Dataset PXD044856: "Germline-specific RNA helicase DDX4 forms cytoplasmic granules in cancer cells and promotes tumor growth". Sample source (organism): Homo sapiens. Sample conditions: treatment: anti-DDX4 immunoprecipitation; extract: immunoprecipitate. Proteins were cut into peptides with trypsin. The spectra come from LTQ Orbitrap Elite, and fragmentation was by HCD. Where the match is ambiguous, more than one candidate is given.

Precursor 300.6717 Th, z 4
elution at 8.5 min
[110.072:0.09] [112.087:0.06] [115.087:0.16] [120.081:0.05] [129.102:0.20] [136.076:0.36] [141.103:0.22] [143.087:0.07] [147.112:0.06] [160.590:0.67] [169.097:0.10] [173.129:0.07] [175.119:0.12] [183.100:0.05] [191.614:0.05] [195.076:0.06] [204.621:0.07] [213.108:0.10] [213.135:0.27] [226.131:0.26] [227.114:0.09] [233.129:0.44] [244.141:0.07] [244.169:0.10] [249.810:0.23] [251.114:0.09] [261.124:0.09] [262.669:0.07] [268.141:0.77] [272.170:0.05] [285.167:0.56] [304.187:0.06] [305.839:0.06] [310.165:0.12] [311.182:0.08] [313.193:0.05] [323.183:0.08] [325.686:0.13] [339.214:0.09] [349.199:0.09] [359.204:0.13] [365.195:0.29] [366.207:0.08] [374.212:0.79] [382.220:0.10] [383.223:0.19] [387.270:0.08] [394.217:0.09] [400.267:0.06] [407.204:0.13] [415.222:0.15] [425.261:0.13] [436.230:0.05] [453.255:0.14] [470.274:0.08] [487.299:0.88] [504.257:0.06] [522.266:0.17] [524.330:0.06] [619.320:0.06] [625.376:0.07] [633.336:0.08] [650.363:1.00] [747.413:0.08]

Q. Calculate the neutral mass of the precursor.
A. By the relation M = (m/z − 1.00728) × 4, M is 1198.658 Da.

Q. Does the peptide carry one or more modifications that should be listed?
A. No, there is none to report.

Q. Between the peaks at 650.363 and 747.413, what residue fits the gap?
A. Spacing 97.050 -> proline (P), residue mass 97.053.

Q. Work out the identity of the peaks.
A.
- y1, 175.12
- y3, 359.20
- y6, 650.36
- y6²⁺, 325.69
- y7, 747.41
- y7²⁺, 374.21
- b2, 285.17
- b2²⁺, 143.09
- b4, 453.26
- y2-H2O, 244.14
- y6-NH3, 633.34
- b2-NH3, 268.14
- b4-NH3, 436.23
- a4, 425.26
- immonium R-NH3, 112.09

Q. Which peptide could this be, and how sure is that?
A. {"RQAPPPPPPSR": "good, 95%"}

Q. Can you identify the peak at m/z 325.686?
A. m/z 325.686 = y6²⁺; the last 6 residues (PPPPSR), charge 2+.

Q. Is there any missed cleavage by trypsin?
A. Missed cleavages: 1; C-terminal to R1.

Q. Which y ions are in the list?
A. y1, y3, y6 and y7.